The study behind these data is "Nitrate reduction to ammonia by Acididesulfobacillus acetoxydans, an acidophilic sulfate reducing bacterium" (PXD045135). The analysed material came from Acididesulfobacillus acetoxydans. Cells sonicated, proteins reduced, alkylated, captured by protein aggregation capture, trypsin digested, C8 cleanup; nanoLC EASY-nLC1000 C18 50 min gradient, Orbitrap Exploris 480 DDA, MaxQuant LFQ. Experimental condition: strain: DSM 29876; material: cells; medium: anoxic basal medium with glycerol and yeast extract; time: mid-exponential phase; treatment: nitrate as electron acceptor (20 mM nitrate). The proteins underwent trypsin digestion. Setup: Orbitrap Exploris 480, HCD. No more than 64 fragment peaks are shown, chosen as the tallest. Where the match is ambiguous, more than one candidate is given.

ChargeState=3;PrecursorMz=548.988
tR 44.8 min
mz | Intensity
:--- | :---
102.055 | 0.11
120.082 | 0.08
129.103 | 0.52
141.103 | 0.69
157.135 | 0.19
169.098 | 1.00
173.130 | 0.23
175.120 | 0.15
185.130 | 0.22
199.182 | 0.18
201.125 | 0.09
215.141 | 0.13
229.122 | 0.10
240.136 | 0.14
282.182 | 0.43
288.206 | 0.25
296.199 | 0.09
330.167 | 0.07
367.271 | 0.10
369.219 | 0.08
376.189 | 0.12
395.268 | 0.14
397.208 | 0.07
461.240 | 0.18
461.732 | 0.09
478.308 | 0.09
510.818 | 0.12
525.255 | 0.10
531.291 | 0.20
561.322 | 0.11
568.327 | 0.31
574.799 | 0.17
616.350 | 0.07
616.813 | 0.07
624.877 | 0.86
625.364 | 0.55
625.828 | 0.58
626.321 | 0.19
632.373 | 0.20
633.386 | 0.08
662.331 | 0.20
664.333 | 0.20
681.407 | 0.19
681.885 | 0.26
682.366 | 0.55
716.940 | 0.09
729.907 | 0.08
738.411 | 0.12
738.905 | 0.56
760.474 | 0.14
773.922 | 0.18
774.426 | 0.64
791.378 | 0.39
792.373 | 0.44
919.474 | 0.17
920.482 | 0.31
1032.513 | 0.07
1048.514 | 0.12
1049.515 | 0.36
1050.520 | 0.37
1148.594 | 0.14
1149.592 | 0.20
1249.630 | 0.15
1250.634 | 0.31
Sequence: (-17.03)-QTAILDFIKSEIRK
Conf.: 90%
Modified residues: cyclisation to pyroglutamate on the N-terminus
Monoisotopic mass: 1643.9247 Da
Bond coverage: 7 of 13
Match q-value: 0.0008
Species: Acididesulfobacillus acetoxydans
Neutral mass: 1643.942 Da
Peak assignments: imm. E = 102.06; imm. F = 120.08; y1-H2O = 129.10; b4 = 397.21; y8++ = 510.82; y9++ = 568.33; y10-NH3++ = 616.35; y10++ = 624.88; y5 = 632.37; y11++ = 681.41; y12++ = 716.94; y6 = 760.47